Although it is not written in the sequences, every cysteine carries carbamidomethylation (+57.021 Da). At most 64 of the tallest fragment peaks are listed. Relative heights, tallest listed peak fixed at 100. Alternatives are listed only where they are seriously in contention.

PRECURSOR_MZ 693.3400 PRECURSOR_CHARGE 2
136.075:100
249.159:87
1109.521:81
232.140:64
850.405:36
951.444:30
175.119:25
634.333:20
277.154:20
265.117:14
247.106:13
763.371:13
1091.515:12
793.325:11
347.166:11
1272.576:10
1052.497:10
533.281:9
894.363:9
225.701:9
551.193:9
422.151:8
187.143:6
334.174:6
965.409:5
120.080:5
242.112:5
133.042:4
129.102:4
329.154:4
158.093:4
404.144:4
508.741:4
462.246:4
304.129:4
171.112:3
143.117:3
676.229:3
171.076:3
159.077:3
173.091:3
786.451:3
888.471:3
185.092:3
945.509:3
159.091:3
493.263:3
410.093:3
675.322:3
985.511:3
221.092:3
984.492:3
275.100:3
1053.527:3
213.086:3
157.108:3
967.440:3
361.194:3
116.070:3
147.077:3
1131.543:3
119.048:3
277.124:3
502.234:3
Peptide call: LYGTTSETATWR [secure]
Modifications: none | Elemental formula: C61H92N16O21 | Calculated mass: 1384.6623 Da | Error: +2.3 ppm | Bond coverage: 11 of 11 | Taxon: Homo sapiens | Measured neutral mass: 1384.665 Da | Stretches of unproven order: none
Peak identities: 136.08: Y immonium; 157.11: y1-18; 158.09: y1-17; 159.08: int GT; 159.09: W immonium; 173.09: int TA; 175.12: y1; 221.09: int YG; 249.16: a2; 277.15: b2; 334.17: b3; 361.19: y2; 462.25: y3; 533.28: y4; 634.33: y5; 763.37: y6; 850.41: y7; 951.44: y8; 1052.50: y9; 1091.52: y10-18; 1109.52: y10; 1272.58: y11

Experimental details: Species of origin: Homo sapiens. Conditions of this sample: material: urine; clinical group: healthy; extract: protein fraction (ultrafiltration retentate, digested); fraction: fraction 3-5; method: LC-MS/MS, Q Exactive. Precursor fragmentation: HCD.